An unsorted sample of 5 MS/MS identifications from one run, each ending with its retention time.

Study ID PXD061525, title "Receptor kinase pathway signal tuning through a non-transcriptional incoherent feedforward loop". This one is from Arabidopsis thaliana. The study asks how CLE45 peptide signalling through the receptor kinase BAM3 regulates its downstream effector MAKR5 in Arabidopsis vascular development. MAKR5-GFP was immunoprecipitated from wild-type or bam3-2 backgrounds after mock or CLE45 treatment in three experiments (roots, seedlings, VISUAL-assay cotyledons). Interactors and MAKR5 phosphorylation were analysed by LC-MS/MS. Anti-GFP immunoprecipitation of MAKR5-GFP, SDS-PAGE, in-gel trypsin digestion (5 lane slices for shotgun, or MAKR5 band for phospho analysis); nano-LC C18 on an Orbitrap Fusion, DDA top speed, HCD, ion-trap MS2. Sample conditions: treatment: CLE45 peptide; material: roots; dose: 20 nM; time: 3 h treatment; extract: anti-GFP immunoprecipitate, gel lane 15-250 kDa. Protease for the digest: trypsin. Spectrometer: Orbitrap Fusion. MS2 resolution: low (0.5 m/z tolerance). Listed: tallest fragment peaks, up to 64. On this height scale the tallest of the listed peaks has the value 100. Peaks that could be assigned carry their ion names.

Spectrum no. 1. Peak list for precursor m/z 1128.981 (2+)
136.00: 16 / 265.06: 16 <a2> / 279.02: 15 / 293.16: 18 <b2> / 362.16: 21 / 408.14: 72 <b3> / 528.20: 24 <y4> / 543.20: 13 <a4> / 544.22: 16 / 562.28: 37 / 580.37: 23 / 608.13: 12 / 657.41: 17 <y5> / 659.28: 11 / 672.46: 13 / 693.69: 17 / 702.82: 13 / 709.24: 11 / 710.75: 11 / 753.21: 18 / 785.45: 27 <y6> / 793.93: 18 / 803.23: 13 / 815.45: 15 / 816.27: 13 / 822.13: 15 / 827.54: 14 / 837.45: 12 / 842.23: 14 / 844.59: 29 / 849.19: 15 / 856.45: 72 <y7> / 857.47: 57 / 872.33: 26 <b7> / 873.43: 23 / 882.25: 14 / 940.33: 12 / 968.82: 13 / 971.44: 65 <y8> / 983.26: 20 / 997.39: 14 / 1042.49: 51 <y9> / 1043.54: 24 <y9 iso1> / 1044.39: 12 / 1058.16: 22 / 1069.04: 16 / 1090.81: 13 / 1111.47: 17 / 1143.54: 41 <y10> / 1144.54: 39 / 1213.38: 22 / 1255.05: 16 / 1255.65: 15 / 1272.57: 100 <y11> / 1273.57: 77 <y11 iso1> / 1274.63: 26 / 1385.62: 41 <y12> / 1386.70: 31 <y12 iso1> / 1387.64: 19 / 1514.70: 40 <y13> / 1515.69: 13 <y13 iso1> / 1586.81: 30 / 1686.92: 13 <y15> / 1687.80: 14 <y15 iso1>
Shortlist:
1) YEDYTAEIETADAQESHER, probability 0.99
tR = 36.3 min

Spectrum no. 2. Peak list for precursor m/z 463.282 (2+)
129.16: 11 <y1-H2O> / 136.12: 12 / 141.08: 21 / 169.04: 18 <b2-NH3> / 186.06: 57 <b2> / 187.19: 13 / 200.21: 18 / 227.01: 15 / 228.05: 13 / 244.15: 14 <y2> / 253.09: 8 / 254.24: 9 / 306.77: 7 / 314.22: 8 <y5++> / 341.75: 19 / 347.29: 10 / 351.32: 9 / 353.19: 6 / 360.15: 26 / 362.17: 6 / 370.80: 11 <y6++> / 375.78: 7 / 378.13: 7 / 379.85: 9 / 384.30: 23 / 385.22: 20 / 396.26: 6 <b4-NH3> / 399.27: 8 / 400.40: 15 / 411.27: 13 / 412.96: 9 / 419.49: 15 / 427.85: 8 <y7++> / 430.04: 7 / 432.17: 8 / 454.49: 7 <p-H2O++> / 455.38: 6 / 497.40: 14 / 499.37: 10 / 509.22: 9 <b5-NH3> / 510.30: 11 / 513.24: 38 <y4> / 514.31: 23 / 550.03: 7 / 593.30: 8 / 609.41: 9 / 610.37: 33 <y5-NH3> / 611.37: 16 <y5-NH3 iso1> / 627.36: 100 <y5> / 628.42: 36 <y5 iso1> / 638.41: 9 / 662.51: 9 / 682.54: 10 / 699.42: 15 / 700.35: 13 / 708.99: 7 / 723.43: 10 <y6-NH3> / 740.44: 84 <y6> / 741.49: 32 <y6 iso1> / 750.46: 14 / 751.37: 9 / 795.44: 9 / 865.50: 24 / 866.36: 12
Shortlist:
1) ANINLRPK, probability 0.99
tR = 29.4 min

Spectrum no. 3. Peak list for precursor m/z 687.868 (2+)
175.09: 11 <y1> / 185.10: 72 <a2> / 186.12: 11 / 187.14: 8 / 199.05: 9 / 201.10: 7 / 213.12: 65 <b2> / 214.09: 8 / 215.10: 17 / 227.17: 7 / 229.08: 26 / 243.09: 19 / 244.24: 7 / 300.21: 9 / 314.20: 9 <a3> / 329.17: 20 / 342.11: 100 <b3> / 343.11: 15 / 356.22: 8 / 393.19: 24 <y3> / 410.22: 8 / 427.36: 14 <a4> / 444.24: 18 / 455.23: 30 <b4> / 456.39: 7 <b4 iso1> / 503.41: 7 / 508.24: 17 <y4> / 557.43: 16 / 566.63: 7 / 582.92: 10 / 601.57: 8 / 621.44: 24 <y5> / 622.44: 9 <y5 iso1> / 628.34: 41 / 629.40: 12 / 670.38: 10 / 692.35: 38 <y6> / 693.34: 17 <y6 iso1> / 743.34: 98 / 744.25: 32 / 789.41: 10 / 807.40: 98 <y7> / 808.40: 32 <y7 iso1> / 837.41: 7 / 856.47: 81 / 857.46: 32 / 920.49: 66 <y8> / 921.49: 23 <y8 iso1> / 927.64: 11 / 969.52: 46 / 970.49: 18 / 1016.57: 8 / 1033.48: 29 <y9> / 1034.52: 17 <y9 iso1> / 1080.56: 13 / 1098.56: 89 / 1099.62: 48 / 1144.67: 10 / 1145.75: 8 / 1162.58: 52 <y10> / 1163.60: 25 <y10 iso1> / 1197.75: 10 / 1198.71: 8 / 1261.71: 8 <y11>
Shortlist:
1) IVELIDALDAM(ox)R, probability 0.99
tR = 50.9 min

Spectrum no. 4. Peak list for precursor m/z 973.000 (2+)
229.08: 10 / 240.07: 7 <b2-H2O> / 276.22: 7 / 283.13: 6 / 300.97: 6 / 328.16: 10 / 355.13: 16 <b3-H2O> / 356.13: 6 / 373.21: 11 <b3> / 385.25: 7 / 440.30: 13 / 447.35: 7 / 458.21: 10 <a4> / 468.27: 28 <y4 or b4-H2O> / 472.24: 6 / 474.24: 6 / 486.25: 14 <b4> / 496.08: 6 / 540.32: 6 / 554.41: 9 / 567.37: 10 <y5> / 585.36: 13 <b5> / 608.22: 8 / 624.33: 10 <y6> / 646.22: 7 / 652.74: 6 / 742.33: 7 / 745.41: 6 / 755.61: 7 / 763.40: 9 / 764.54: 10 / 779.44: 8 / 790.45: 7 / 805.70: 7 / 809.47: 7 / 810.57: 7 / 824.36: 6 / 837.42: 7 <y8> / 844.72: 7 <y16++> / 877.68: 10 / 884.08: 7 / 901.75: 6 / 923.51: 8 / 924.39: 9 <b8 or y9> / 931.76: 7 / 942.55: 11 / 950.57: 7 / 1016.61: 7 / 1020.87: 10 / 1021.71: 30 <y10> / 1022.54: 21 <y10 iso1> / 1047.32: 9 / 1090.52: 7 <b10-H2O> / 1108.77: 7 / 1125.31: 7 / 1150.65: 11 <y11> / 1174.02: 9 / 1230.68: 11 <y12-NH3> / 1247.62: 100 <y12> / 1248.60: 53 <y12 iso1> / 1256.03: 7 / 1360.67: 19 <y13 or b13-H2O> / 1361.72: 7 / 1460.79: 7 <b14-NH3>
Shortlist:
1) EQDLVIPEPSNVGVSYAK, probability 0.99
tR = 46.3 min

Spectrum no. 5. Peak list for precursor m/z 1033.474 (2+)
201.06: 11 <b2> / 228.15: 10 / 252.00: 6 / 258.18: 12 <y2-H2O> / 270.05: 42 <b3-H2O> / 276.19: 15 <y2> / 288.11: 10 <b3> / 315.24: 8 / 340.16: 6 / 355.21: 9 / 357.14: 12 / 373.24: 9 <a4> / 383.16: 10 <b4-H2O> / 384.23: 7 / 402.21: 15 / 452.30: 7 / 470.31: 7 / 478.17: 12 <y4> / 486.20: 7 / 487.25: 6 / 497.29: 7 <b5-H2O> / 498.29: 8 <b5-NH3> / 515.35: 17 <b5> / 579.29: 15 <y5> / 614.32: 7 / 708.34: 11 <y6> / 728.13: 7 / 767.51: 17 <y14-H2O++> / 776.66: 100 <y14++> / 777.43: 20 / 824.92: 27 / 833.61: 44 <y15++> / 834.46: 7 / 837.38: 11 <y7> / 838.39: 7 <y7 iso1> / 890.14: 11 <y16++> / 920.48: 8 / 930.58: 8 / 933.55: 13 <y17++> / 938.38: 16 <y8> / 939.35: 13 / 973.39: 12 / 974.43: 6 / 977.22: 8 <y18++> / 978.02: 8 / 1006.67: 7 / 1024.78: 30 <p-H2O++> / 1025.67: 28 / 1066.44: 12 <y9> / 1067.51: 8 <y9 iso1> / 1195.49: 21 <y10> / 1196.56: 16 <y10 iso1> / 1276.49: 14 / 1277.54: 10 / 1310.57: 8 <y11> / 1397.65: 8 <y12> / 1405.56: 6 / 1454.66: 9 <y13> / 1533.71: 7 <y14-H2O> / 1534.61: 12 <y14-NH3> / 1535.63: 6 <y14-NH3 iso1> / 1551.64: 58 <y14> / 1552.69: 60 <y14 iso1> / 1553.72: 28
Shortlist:
1) LSSLNPGSDEKTEETSDEK, probability 0.99
tR = 29.4 min